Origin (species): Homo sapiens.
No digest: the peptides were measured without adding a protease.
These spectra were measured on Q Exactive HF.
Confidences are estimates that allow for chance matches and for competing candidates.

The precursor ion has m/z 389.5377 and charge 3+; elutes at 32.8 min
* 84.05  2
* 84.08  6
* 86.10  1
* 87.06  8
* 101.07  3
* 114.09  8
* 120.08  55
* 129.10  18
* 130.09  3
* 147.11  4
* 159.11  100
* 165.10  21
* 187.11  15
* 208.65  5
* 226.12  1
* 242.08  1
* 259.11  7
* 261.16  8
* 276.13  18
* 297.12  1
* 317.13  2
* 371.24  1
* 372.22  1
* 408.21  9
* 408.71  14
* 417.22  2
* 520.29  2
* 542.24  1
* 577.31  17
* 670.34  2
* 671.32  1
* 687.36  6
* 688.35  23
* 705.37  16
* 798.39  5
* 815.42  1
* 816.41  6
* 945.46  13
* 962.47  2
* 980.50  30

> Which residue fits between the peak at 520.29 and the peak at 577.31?
Gap of 57.02 observed, consistent with residue mass 57.02 for glycine (G).

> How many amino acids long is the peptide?
It contains 10 residues.

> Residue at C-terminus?
Lysine (K)

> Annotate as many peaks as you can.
[(84.05, "immonium Q-NH3"), (84.08, "immonium K-NH3"), (87.06, "immonium N"), (101.07, "immonium Q"), (120.08, "immonium F"), (129.10, "y1-H2O"), (130.09, "y1-NH3"), (147.11, "y1"), (159.11, "a2"), (187.11, "b2"), (261.16, "y2"), (276.13, "int(FQ)"), (317.13, "int(QGM)"), (371.24, "y3-H2O"), (372.22, "y3-NH3"), (408.71, "y7-NH3++"), (417.22, "y7++"), (520.29, "y4"), (577.31, "y5"), (688.35, "y6-NH3"), (705.37, "y6"), (816.41, "y7-NH3"), (980.50, "y8")]

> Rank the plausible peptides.
SVFQQGMKNK, probability 99%

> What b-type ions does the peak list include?
b2.

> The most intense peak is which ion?
The signal at m/z 159.11 is annotated a2: the first 2 residues (SV), charge 1+, minus CO.